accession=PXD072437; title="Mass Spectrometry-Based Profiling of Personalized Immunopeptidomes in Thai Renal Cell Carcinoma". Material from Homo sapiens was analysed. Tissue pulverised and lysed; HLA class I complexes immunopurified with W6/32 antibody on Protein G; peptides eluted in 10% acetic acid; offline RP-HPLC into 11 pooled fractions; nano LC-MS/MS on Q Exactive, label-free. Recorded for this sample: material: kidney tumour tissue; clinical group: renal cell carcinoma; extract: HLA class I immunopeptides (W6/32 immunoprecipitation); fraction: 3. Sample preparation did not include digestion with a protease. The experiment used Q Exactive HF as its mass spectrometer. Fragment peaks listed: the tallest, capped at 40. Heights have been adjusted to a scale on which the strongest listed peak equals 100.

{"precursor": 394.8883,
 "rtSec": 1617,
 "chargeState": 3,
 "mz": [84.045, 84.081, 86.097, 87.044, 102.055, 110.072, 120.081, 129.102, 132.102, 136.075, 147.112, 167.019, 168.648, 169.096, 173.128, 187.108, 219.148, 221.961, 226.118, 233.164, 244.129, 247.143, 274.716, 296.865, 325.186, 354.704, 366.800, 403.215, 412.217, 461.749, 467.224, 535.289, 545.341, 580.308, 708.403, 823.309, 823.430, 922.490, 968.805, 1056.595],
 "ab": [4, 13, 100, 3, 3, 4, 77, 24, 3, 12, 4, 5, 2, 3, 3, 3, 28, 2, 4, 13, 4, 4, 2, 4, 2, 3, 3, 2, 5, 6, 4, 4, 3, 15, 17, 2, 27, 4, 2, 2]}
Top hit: LFVDKIREY, 0.99
Formula: C56H87N13O15; Mass error: -1.2 ppm; Intensity explained: 81%; Protein match: ATP synthase peripheral stalk subunit F6, mitochondrial (ATP5PF, P18859); Organism: Homo sapiens; Measured neutral mass: 1181.643 Da; Residues whose order the peaks leave open: R7-Y9
What each peak is: 84.045 is imm. E-H2O, 84.081 is imm. K-NH3, 86.097 is imm. L/I, 102.055 is imm. E, 120.081 is imm. F, 136.075 is imm. Y, 219.148 is int FV-CO, 233.164 is a2, 244.129 is int DK, 247.143 is int FV, 354.704 is y5(2+), 403.215 is y6-H2O(2+), 412.217 is y6(2+), 461.749 is y7(2+), 467.224 is y3, 535.289 is y8(2+), 580.308 is y4, 708.403 is y5, 823.430 is y6, 922.490 is y7